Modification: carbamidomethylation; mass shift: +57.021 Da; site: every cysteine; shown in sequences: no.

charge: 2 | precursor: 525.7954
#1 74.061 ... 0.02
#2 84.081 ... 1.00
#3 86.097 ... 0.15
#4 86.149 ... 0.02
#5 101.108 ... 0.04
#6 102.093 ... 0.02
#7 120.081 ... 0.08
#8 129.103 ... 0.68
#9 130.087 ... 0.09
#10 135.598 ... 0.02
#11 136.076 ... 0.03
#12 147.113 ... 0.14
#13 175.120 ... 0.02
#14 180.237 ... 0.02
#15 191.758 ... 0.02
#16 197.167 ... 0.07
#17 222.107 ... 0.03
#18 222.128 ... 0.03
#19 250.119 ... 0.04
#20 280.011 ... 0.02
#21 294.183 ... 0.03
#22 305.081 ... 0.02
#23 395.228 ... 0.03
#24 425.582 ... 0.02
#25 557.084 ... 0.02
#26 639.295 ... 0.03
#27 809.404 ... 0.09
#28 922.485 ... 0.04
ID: KLGLDETFK [99%]
Theoretical neutral mass: 1049.5757 Da
Explained intensity: 86%
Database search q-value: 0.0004
Species: Sordaria macrospora
Order taken from the database: G3-L4, D5-E6
Assigned peaks: 74.061 -> imm(T), 84.081 -> imm(K-NH3), 86.097 -> imm(L/I), 101.108 -> a1, 120.081 -> imm(F), 129.103 -> y1-H2O, 130.087 -> y1-NH3, 147.113 -> y1, 294.183 -> y2, 395.228 -> y3, 639.295 -> y5, 809.404 -> y7, 922.485 -> y8

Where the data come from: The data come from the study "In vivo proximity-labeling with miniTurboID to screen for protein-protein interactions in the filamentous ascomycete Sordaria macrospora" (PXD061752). The sample comes from Sordaria macrospora. Conditions of this sample: material: mycelium, biotin affinity-enriched proteins; medium: Biomalt maize medium. Digestion protease: trypsin. The instrument in this experiment was Q Exactive HF. The peak lists were processed by MaxQuant, which moves fragments of known charge to their 1+ m/z.